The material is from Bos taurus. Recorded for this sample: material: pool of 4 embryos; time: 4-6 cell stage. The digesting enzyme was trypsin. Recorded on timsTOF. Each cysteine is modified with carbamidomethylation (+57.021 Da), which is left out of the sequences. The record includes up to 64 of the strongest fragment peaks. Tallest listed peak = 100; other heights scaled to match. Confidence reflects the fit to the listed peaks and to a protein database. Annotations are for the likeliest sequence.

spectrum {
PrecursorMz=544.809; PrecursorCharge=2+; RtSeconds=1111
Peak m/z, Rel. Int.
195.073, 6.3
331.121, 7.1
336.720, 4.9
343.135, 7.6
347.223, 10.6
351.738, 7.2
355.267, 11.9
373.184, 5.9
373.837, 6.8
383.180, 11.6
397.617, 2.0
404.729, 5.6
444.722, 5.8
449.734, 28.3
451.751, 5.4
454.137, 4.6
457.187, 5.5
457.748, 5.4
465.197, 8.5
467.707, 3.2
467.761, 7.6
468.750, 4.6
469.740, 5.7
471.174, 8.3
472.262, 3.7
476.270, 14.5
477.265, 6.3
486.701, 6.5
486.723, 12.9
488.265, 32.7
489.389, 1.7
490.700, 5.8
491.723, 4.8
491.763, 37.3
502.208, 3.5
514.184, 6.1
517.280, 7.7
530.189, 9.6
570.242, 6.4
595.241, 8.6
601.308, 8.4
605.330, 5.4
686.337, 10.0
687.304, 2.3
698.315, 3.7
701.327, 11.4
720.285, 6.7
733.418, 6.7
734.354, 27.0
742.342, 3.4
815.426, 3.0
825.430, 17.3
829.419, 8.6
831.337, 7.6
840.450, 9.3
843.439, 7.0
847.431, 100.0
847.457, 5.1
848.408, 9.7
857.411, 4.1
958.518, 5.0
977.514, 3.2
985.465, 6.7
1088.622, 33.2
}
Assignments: y3 +TVK = 347.223, y4 +E = 476.270, y6 +EE = 734.354, y7 +L = 847.431, y8^2 +K = 488.265, b3 +IKL = 355.267, b7 = 843.439, y7-18 = 829.419, b7-18 = 825.430
Likeliest peptide: IKLEEETVK
Confidence: 0.99
Modified residues: none
Formula: C48H85N11O17
Monoisotopic mass: 1087.6125 Da
Cleavages seen: 6 of 8
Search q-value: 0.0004
Protein: RAB32, member RAS onco family (RAB32, E1BA60)
Position in protein: 453-461
Measured neutral mass: 1087.603 Da